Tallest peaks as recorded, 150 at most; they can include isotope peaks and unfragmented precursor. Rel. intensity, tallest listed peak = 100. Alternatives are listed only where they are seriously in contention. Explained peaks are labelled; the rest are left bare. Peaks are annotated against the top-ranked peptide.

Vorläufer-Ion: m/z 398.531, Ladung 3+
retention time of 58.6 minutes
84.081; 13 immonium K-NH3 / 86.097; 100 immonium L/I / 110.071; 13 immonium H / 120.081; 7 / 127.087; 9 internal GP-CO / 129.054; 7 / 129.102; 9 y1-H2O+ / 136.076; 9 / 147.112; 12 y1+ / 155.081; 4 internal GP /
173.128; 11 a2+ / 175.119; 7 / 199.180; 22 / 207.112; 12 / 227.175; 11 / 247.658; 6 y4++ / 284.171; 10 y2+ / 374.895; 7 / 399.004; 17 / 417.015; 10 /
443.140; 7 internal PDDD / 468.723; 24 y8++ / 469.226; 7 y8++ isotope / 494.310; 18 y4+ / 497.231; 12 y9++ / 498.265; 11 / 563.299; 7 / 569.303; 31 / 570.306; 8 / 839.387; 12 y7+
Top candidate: LSGPDDDPLHK
Est. probability: 99%
Chemical formula: C51H80N14O19
Bond coverage: 6 of 10
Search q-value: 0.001
Organism: Homo sapiens
Neutral mass: 1192.571 Da
Residues the ladder does not order: L1-S2, P8-L9

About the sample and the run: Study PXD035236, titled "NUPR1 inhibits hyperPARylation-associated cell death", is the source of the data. Sample from Homo sapiens. Anti-Flag or GFP-Trap immunoprecipitation, Flag peptide elution, short SDS-PAGE stacking, in-gel trypsin digestion; nanoLC C18 50 cm, Q Exactive Plus, data-dependent acquisition, triplicate injections. Recorded for this sample: strain: MiaPaCa-2; material: cell lysate immunoprecipitate; treatment: glucose starvation; time: 24 h; extract: anti-GFP immunoprecipitation (GFP-Trap). Proteolytic enzyme: trypsin. The instrument was Q Exactive Plus, and the fragmentation method was HCD.